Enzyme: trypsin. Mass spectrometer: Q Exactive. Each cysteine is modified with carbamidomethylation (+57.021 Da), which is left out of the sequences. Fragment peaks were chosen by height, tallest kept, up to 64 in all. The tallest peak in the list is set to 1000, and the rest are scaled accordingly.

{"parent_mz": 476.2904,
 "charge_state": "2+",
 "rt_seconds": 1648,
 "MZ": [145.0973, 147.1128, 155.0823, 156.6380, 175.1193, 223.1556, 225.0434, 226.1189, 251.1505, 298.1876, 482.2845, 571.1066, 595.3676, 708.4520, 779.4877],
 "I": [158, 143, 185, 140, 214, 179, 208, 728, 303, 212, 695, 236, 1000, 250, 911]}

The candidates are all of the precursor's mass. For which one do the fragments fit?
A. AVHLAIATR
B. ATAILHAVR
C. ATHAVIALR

B. Matched b and y ions: 1 for A, 6 for B and 2 for C.

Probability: 99%
Fragment ions:
a2 145.0973
b2-H2O 155.0823
y1 175.1193
int LH-CO 223.1556
b3-H2O 226.1189
int LH 251.1505
y5(2+) 298.1876
y4 482.2845
y5 595.3676
y6 708.4520
y7 779.4877